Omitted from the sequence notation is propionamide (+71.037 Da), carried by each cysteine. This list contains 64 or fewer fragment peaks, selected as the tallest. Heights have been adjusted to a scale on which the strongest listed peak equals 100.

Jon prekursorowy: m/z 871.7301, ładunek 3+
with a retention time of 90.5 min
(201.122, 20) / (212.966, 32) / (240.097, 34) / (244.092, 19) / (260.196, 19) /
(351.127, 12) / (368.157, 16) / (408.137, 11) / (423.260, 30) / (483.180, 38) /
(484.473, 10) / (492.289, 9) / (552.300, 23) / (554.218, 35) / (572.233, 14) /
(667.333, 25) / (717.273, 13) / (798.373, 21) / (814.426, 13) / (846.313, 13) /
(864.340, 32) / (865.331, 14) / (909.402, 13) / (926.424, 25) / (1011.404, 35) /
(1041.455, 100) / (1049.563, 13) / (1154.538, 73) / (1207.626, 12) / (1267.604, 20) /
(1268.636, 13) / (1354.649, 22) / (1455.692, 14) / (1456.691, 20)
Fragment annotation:
- 1041.455: y8+
- 1154.538: y9+
- 483.180: b4-H2O+
- 554.218: b5-H2O+
- 1011.404: b8+
- 240.097: b2-H2O+
- 864.340: b7+
- 423.260: y3+
- 667.333: y5+
- 926.424: y7+
- 552.300: y4+
- 1354.649: y11+
- 798.373: y6+
- 201.122: SL internal
- 1267.604: y10+
- 1456.691: y12+ 13C
- 260.196: y2+
- 244.092: QD internal
- 368.157: b3-H2O+
- 1455.692: y12+
- 572.233: b5+
- 717.273: b6-H2O+
- 909.402: y7-NH3+
- 846.313: b7-H2O+
- 408.137: DEY internal
Leading candidate: EQQDAYEFFTSLIDQMDEYLK
Match probability: 99%
PTMs: none | Formula: C117H169N25O41S | Mass error: +2.1 ppm | Explained intensity: 84% | Backbone bonds with an ion: 14 of 20 | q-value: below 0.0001 | Protein: Ubiquitin carboxyl-terminal hydrolase 24 (USP24, E1BND0)

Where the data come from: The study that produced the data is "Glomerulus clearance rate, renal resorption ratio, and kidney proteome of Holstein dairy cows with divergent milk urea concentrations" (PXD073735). The sample derives from Bos taurus. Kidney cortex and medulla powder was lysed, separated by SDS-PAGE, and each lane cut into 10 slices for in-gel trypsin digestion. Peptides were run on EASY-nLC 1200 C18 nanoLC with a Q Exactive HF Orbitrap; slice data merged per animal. Recorded for this sample: strain: German Holstein; material: kidney cortex and medulla; medium: total mixed ration, 15% crude protein. The protease here was trypsin. Note that the instrument was Q Exactive HF.